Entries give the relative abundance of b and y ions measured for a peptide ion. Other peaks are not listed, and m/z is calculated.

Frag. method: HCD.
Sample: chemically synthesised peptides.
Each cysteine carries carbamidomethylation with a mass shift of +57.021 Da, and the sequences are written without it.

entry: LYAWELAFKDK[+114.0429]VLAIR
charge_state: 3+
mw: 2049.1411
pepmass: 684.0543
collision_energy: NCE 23
masses: [175.12, 277.15, 348.19, 359.24, 464.78, 472.32, 528.83, 534.27, 571.39, 602.36, 637.88, 663.31, 694.42, 740.39, 758.95, 776.40, 789.92, 846.46, 847.43, 851.99, 881.98, 887.50, 969.04]
heights: [3, 24, 12, 2, 3, 5, 7, 3, 3, 12, 17, 4, 19, 4, 33, 4, 3, 4, 4, 38, 3, 100, 17]
annotation: ["y1", "b2", "b3", "y3", "y7++", "y4", "y8++", "b4", "y5", "y9++", "y10++", "b5", "y11++", "b11++", "y12++", "b6", "b12++", "b13++", "b7", "y13++", "b14++", "y14++", "y15++"]

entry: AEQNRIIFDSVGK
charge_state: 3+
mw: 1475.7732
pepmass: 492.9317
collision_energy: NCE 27
masses: [147.11, 201.09, 204.13, 300.15, 303.20, 326.67, 329.15, 356.69, 383.21, 390.23, 413.23, 505.26, 517.80, 574.82, 599.29, 638.85, 652.33, 703.38, 712.37, 765.41, 825.46]
heights: [3, 19, 8, 11, 3, 3, 2, 6, 1, 11, 2, 11, 2, 20, 10, 100, 41, 20, 19, 13, 5]
annotation: ["y1", "b2", "y2", "b5++", "y3", "y6++", "b3", "b6++", "y7++", "y4", "b7++", "y5", "y9++", "y10++", "b5", "y11++", "y6", "y12++", "b6", "y7", "b7"]

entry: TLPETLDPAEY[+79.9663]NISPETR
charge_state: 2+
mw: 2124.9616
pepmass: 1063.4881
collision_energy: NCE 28
masses: [175.12, 215.14, 276.17, 441.23, 502.26, 589.29, 678.80, 736.31, 816.42, 956.42, 1059.45, 1188.49, 1259.53, 1356.58, 1471.61, 1584.69]
heights: [5, 4, 9, 10, 30, 23, 9, 3, 4, 56, 9, 3, 5, 100, 22, 4]
annotation: ["y1", "b2", "y2", "b4", "y4", "y5", "y11++", "y12++", "y7", "y16++", "y8", "y9", "y10", "y11", "y12", "y13"]

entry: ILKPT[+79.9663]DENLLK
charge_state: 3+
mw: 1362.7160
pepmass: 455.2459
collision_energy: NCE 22
masses: [147.11, 227.18, 260.20, 487.32, 496.23, 505.23, 552.77, 569.28, 616.37, 625.82, 731.39, 991.45, 1009.46, 1104.53]
heights: [4, 6, 2, 1, 1, 8, 1, 50, 2, 100, 2, 3, 12, 2]
annotation: ["y1", "b2", "y2", "y4", "b8++", "y8++", "b9++", "y9++", "y5", "y10++", "y6", "b8", "y8", "b9"]

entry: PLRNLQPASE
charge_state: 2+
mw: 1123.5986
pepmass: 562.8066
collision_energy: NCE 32
masses: [148.06, 235.09, 306.13, 361.72, 367.25, 403.18, 410.25, 445.76, 481.29, 489.28, 594.37, 722.43, 890.52, 914.47, 977.55, 1027.55]
heights: [11, 26, 3, 29, 3, 34, 21, 5, 3, 1, 10, 100, 17, 2, 3, 1]
annotation: ["y1", "y2", "y3", "b6++", "b3", "y4", "b7++", "b8++", "b4", "b9++", "b5", "b6", "b8", "y8", "b9", "y9"]

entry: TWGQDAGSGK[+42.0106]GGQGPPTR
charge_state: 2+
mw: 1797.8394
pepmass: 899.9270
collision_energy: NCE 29
masses: [175.12, 288.13, 345.16, 373.22, 470.27, 527.29, 588.24, 655.35, 712.37, 756.36, 769.40, 939.50, 996.52, 1083.55, 1140.58, 1211.61, 1326.64, 1511.72]
heights: [10, 65, 9, 10, 53, 73, 7, 10, 25, 9, 80, 22, 50, 34, 100, 45, 59, 37]
annotation: ["y1", "b2", "b3", "y3", "y4", "y5", "b5", "y6", "y7", "y16++", "y8", "y9", "y10", "y11", "y12", "y13", "y14", "y16"]

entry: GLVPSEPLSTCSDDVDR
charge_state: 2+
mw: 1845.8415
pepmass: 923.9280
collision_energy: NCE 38
masses: [171.11, 175.12, 270.18, 290.15, 389.21, 504.24, 619.27, 632.78, 706.30, 866.33, 967.38, 1054.41, 1167.49, 1264.55, 1393.59, 1480.62, 1577.67]
heights: [23, 39, 7, 8, 39, 37, 3, 14, 13, 25, 27, 60, 17, 100, 3, 11, 18]
annotation: ["b2", "y1", "b3", "y2", "y3", "y4", "y5", "y11++", "y6", "y7", "y8", "y9", "y10", "y11", "y12", "y13", "y14"]

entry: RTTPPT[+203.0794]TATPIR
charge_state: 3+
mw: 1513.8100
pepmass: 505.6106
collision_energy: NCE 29
masses: [175.12, 193.13, 359.20, 385.26, 486.30, 557.34, 629.34, 658.39, 857.44]
heights: [52, 10, 12, 100, 90, 88, 12, 74, 13]
annotation: ["y1", "y3++", "b3", "y3", "y4", "y5", "y10++", "y6", "b6"]

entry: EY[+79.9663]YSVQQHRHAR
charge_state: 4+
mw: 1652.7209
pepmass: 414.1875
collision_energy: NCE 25
masses: [175.12, 192.11, 226.13, 246.16, 270.16, 311.50, 338.69, 344.53, 373.54, 383.21, 402.72, 427.89, 466.75, 508.90, 516.28, 559.80, 623.17]
heights: [4, 3, 1, 2, 10, 6, 27, 8, 33, 5, 55, 1, 100, 33, 18, 21, 2]
annotation: ["y1", "y3++", "y5+++", "y2", "y4++", "y7+++", "y5++", "y8+++", "y9+++", "y3", "y6++", "y10+++", "y7++", "y11+++", "y8++", "y9++", "b4"]

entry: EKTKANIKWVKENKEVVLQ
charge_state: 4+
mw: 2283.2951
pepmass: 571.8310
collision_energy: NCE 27
masses: [147.08, 258.14, 260.16, 359.19, 457.28, 538.32, 543.81, 550.32, 566.66, 599.85, 600.01, 609.68, 642.71, 672.37, 675.72, 676.39, 686.39, 713.42, 728.42, 750.43, 785.45, 899.51, 913.55, 914.01, 963.56, 1013.08]
heights: [100, 2, 30, 1, 4, 7, 1, 4, 3, 4, 1, 5, 15, 1, 41, 30, 4, 44, 2, 2, 6, 2, 2, 3, 4, 3]
annotation: ["y1", "b2", "y2", "b3", "b8++", "y13+++", "y9++", "b9++", "b14+++", "b10++", "y15+++", "b15+++", "y16+++", "b6", "b17+++", "y17+++", "y11++", "b18+++", "b12++", "y12++", "b7", "y15++", "b8", "b15++", "y16++", "b17++"]

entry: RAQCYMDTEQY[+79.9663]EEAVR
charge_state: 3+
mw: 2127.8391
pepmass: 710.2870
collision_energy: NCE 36
masses: [175.12, 274.19, 340.15, 345.22, 356.20, 474.27, 516.23, 603.31, 679.30, 810.34, 846.34, 925.37, 974.40, 1026.41, 1155.46, 1204.49]
heights: [70, 13, 8, 46, 28, 37, 63, 53, 67, 50, 67, 100, 9, 11, 33, 9]
annotation: ["y1", "y2", "b5++", "y3", "b3", "y4", "b4", "y5", "b5", "b6", "y6", "b7", "y7", "b8", "b9", "y9"]